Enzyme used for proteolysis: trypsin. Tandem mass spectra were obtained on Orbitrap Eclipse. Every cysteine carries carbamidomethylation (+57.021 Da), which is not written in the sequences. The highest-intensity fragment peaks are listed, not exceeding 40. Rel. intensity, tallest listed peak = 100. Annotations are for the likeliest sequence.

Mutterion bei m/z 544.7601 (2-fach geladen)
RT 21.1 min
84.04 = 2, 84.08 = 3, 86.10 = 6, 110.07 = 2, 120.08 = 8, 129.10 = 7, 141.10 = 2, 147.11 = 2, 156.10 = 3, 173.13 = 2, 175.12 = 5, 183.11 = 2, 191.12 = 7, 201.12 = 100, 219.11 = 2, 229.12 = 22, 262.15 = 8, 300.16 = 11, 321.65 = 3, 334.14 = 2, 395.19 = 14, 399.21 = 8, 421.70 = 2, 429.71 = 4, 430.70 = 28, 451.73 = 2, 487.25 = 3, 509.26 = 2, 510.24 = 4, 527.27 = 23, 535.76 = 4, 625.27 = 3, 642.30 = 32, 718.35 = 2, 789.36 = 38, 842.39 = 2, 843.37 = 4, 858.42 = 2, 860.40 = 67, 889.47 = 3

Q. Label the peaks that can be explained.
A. 201.12: a2; 860.40: y7; 789.36: y6; 642.30: y5; 430.70: y7²⁺; 527.27: y4; 229.12: b2; 395.19: y6²⁺; 300.16: b3; 399.21: y3; 120.08: immonium F; 262.15: y2; 191.12: internal-AF-CO; 86.10: immonium L/I; 175.12: y1; 510.24: y4-NH3; 843.37: y7-NH3; 321.65: y5²⁺; 625.27: y5-NH3; 487.25: y8²⁺; 84.04: immonium Q-NH3; 334.14: internal-AFD; 842.39: y7-H2O; 421.70: y7-H2O²⁺; 219.11: internal-AF; 110.07: immonium H

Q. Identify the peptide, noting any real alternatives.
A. DIAFDQHSR
Est. probability: 99%
Runners-up: none

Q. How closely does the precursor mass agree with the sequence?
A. That is an error of +0.9 ppm, since the calculated m/z is 544.7596.

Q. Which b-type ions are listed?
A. b2 and b3.

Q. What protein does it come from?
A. RuBisCO large subunit-binding protein subunit alpha, chloroplastic (P08926, Pisum sativum), residues 51 to 59 (other genes whose proteins hold it: 4).

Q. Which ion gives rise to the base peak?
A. m/z 201.12 is identified as a2, representing the first 2 residues (DI), charge 1+, minus CO.